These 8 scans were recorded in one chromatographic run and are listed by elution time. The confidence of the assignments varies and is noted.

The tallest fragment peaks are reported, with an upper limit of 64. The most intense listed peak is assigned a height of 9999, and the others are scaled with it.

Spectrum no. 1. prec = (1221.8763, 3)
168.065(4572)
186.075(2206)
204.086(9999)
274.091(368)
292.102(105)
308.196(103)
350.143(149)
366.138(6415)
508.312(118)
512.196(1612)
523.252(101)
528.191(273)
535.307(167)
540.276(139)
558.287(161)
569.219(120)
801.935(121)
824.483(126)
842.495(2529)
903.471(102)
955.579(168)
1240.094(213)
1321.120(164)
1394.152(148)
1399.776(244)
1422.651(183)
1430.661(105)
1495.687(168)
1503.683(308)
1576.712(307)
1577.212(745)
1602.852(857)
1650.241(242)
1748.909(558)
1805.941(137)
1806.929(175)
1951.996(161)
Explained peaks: 535.307 is y5, 842.495 is y8, 955.579 is y9, 558.287 is b6, 824.483 is y8-H2O, 540.276 is b6-H2O, 168.065 is ox HexNAc-2H2O, 186.075 is ox HexNAc-H2O, 204.086 is ox HexNAc, 274.091 is ox NeuAc-H2O, 292.102 is ox NeuAc, 366.138 is ox HexHexNAc, 512.196 is ox HexHexNAcFuc, 528.191 is ox Hex2HexNAc, 801.935 is Y1++, 903.471 is Y2++, 1399.776 is Y0, 1602.852 is Y1, 1748.909 is Y1+Fuc, 1805.941 is Y2, 1951.996 is Y2+Fuc, 308.196 is int. LPP, 508.312 is int. PPITV, 1806.929 is Y2 isotope
Leading candidate: ASN[+2262.8143]ATLPPITVTSK as its M+1 isotope
ID confidence: 0.90
Backbone bonds with an ion: 3 of 13

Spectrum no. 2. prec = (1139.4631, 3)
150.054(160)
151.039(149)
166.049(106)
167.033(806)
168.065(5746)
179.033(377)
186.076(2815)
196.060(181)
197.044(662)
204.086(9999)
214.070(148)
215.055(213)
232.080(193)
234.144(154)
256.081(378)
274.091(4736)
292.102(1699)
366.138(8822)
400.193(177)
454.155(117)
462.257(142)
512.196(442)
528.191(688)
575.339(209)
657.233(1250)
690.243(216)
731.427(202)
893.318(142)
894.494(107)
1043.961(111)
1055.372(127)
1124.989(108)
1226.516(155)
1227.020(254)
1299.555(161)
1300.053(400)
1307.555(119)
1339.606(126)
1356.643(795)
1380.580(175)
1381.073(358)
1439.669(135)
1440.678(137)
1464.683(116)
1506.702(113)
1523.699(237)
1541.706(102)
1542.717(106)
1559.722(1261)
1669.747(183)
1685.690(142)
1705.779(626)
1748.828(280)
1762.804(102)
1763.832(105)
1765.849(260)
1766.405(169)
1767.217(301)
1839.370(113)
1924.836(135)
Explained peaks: 234.144 is y2, 462.257 is y4, 575.339 is y5, 731.427 is y7, 894.494 is y8, 168.065 is ox HexNAc-2H2O, 186.076 is ox HexNAc-H2O, 204.086 is ox HexNAc, 274.091 is ox NeuAc-H2O, 292.102 is ox NeuAc, 366.138 is ox HexHexNAc, 512.196 is ox HexHexNAcFuc, 528.191 is ox Hex2HexNAc, 657.233 is ox HexHexNAcNeuAc, 1043.961 is Y4++, 1124.989 is Y5++, 1356.643 is Y0, 1559.722 is Y1, 1705.779 is Y1+Fuc, 1762.804 is Y2, 1924.836 is Y3
Leading candidate: N[+2059.7349]C[+57.0215]TSYGVLDISK
ID confidence: 0.90
Backbone bonds with an ion: 5 of 11

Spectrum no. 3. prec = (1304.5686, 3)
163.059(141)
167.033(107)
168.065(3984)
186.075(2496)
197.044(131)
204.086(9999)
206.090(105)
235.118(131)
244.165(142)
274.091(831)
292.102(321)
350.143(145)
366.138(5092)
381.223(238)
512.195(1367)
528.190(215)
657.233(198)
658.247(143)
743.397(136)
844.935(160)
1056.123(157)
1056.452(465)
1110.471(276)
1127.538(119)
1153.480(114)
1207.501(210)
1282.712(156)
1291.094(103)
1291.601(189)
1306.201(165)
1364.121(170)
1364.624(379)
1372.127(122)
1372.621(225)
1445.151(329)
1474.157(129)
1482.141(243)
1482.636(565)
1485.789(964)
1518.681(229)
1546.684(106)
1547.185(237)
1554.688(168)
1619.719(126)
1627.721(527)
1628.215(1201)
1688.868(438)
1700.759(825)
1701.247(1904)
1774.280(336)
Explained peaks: 244.165 is y2, 381.223 is y3, 168.065 is ox HexNAc-2H2O, 186.075 is ox HexNAc-H2O, 204.086 is ox HexNAc, 274.091 is ox NeuAc-H2O, 292.102 is ox NeuAc, 366.138 is ox HexHexNAc, 512.195 is ox HexHexNAcFuc, 528.190 is ox Hex2HexNAc, 657.233 is ox HexHexNAcNeuAc, 743.397 is Y1++, 844.935 is Y2++, 1282.712 is Y0, 1485.789 is Y1, 1688.868 is Y2, 235.118 is int. HP
Leading candidate: AEFN[+2627.9465]ITLIHPK as its M+1 isotope
ID confidence: 0.90
Backbone bonds with an ion: 2 of 10

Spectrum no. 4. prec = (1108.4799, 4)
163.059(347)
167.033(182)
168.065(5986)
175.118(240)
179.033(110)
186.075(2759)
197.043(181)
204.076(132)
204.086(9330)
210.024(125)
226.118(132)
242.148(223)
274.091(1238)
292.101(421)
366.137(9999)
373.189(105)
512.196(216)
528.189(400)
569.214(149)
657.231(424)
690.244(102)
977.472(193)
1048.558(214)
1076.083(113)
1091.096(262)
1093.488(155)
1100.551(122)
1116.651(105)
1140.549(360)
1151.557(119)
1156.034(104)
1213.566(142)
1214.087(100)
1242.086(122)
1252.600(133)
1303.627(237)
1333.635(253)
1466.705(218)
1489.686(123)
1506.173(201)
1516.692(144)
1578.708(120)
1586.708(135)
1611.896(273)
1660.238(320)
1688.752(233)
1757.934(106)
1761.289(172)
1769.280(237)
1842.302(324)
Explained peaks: 175.118 is y1, 1100.551 is y10, 242.148 is b2, 373.189 is b3, 977.472 is b9, 168.065 is ox HexNAc-2H2O, 186.075 is ox HexNAc-H2O, 204.086 is ox HexNAc, 366.137 is ox HexHexNAc, 528.189 is ox Hex2HexNAc, 1140.549 is Y1++, 1242.086 is Y2++, 226.118 is int. PQ
Leading candidate: IQMLSFAGEPLPQNSSMAR, glycosylated (about 2353 Da of glycan, composition uncertain), taking the precursor as the M+1 isotope peak
ID confidence: 0.90

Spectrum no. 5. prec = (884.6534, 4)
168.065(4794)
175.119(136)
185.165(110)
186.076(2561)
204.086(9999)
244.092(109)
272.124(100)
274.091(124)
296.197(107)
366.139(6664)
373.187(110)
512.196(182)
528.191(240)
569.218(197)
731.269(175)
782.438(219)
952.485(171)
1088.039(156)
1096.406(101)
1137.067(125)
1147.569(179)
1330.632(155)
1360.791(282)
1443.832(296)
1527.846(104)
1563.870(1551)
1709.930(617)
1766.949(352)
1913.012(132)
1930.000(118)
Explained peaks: none made
Leading candidate: not identified

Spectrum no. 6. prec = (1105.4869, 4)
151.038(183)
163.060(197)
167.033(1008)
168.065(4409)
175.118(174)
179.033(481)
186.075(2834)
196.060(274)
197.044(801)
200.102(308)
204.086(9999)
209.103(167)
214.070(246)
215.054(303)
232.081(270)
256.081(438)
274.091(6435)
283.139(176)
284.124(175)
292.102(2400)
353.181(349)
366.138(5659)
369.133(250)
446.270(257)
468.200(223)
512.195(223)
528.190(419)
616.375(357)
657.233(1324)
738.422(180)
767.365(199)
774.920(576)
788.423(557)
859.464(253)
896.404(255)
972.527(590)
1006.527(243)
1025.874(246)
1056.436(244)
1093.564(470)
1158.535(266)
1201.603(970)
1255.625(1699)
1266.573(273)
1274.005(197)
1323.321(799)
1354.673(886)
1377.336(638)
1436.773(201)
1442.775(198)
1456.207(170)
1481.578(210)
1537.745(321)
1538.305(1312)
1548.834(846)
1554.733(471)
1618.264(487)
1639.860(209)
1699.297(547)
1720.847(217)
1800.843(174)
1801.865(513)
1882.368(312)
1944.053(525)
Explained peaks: 209.103 is b2, 369.133 is b3, 468.200 is b4, 767.365 is b6, 896.404 is b7, 1056.436 is b8, 1266.573 is b10, 168.065 is ox HexNAc-2H2O, 186.075 is ox HexNAc-H2O, 204.086 is ox HexNAc, 274.091 is ox NeuAc-H2O, 292.102 is ox NeuAc, 366.138 is ox HexHexNAc, 528.190 is ox Hex2HexNAc, 657.233 is ox HexHexNAcNeuAc, 1354.673 is Y1++, 1456.207 is Y2++, 1618.264 is Y4++, 1699.297 is Y5++, 284.124 is int. PDA
Leading candidate: AHC[+57.0215]VWLEC[+57.0215]PIPDAPVVTNVTVK with an N-glycan of about 1914 Da, composition not settled
ID confidence: 0.90

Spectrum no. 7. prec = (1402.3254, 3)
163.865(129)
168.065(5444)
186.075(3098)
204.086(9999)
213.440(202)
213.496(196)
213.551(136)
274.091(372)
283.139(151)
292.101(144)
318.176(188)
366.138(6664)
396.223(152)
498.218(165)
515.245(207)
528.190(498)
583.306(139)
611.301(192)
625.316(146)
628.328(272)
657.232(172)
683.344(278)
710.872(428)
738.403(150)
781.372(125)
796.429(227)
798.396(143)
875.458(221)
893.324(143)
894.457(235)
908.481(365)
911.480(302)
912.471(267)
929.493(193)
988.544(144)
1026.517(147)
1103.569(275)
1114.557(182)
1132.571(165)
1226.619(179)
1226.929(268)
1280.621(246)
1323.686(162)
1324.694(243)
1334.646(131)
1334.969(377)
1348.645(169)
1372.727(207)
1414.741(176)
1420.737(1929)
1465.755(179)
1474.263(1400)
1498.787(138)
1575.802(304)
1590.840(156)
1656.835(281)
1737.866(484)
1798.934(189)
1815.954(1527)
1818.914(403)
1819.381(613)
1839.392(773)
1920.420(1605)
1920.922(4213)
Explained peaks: 318.176 is y3, 683.344 is y6, 796.429 is y7, 1026.517 is y9, 1323.686 is y12, 1420.737 is y13, 710.872 is y13++, 1590.840 is y15, 1815.954 is y17, 908.481 is y17++, 515.245 is b5, 628.328 is b6, 929.493 is b9, 1798.934 is y17-NH3, 498.218 is b5-NH3, 611.301 is b6-NH3, 798.396 is b8-H2O, 911.480 is b9-H2O, 912.471 is b9-NH3, 168.065 is ox HexNAc-2H2O, 186.075 is ox HexNAc-H2O, 204.086 is ox HexNAc, 366.138 is ox HexHexNAc, 528.190 is ox Hex2HexNAc, 1372.727 is Y0++, 1474.263 is Y1++, 1575.802 is Y2++, 1656.835 is Y3++, 1737.866 is Y4++, 283.139 is int. PQG, 396.223 is int. IPQG, 625.316 is int. PPSLTE, 1324.694 is y12 isotope
Leading candidate: IADTNITSIPQGLPPSLTELHLDGNK with an N-glycan of about 1461 Da, composition not settled
ID confidence: 0.90

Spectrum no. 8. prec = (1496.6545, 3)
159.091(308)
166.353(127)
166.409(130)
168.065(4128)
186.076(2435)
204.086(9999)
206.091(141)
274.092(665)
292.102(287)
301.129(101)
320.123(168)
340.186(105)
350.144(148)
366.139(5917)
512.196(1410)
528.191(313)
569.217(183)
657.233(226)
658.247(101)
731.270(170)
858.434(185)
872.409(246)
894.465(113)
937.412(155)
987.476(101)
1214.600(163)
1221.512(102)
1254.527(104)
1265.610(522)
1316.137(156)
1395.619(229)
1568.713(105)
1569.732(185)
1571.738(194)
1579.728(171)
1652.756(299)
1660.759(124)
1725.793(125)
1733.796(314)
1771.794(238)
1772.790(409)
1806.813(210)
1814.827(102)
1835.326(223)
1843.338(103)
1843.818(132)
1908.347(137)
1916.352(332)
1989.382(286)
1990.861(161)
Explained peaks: none made
Leading candidate: unidentified

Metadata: The enzyme used for digestion was trypsin. Fragmented using HCD.